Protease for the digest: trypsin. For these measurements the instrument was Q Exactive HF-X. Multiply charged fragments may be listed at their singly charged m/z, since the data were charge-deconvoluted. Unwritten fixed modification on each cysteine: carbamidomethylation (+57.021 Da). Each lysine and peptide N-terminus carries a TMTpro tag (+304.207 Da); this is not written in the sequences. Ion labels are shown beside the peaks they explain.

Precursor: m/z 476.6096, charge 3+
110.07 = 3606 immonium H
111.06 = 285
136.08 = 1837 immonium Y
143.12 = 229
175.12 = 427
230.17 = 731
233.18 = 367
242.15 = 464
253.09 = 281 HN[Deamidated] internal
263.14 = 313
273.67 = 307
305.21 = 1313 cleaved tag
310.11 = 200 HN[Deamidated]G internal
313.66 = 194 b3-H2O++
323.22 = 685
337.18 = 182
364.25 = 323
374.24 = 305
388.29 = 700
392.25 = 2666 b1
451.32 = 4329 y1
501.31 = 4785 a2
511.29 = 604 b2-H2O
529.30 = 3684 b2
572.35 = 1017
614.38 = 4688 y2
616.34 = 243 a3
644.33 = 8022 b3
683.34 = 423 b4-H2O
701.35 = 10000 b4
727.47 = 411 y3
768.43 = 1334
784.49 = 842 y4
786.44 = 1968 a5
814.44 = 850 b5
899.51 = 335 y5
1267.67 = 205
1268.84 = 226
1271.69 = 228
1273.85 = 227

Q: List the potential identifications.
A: SHN[Deamidated]GLYK
Confidence in the match: secure

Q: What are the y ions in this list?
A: y1, y2, y3, y4 and y5.

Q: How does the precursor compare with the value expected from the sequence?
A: The calculated m/z comes out at 476.6095, for an error of +0.3 ppm.